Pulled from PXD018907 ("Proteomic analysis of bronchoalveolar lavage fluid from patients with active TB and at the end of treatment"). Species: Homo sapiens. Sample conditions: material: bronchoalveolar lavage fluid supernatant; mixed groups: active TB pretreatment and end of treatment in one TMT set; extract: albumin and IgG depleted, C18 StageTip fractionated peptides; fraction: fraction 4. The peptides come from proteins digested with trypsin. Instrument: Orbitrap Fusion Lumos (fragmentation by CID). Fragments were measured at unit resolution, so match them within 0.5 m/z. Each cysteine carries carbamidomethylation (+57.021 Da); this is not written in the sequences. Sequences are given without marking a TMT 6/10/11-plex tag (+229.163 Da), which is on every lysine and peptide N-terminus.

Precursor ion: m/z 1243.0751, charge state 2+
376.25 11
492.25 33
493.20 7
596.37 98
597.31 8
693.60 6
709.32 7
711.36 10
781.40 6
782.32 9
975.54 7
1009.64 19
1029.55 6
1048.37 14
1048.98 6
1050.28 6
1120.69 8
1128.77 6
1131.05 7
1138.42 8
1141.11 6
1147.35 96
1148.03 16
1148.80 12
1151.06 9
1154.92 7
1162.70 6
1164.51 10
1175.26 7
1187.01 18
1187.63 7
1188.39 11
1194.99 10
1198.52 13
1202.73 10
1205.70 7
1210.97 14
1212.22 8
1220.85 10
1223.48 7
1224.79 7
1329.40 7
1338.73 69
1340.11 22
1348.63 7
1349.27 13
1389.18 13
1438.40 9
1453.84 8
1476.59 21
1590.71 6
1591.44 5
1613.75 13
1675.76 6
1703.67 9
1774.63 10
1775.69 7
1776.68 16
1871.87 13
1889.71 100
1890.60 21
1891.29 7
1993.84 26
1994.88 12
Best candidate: FDGCYCDSLENLADGYK
Estimated confidence: firm
Modified residues: only the fixed ones
Molecular formula: C102[13C]8H163N23[15N]2O36S2
Theoretical neutral mass: 2484.1343 Da
Mass error: +0.5 ppm
Share of listed intensity explained: 65%
Cleavages seen: 11 of 16
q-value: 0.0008
Source protein: Alpha-galactosidase A (GLA, P06280)
Neutral mass: 2484.136 Da
Fragment ions:
376.25: y1
492.25: b2
493.20: b2 M+1
596.37: y3
597.31: y3 M+1
709.32: b4
711.36: y4
782.32: y5
1009.64: y7
1147.35: b7
1329.40: b9-H2O
1338.73: y10
1453.84: y11
1476.59: b10
1590.71: b11
1613.75: y12
1675.76: a12
1703.67: b12
1774.63: b13
1775.69: b13 M+1
1776.68: y13
1871.87: b14-H2O
1889.71: b14
1890.60: b14 M+1
1993.84: y15
1994.88: y15 M+1